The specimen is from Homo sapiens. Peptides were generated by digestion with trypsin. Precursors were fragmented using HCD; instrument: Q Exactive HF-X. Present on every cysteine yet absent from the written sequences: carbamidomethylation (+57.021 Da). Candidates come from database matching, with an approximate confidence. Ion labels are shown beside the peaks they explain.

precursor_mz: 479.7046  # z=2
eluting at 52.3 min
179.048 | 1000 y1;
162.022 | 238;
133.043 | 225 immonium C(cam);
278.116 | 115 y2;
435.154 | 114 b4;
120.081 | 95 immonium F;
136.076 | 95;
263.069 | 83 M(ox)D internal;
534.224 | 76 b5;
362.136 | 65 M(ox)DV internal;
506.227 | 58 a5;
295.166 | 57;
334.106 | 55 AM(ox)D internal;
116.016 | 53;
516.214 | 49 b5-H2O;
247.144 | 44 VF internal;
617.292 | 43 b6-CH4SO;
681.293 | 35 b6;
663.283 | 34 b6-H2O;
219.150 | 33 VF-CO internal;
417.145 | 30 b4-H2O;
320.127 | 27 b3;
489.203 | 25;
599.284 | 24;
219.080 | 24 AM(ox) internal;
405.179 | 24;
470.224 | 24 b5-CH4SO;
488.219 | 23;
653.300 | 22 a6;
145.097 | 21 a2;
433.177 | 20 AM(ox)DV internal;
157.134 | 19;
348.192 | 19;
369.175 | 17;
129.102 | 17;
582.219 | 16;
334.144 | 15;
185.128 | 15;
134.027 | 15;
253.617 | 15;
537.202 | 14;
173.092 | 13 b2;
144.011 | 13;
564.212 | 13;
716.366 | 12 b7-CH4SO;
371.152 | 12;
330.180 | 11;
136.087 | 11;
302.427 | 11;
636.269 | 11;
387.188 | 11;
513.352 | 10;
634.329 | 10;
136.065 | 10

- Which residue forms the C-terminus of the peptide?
  Cysteine (C)

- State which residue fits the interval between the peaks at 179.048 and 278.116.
  The step is 99.068; valine (V) has residue mass 99.068 and matches it.

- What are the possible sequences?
  1. TAM(ox)DVFVC (confidence 99%)

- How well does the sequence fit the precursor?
  The calculated m/z is 479.7041, so the error is +1.1 ppm.

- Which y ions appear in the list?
  y1 and y2.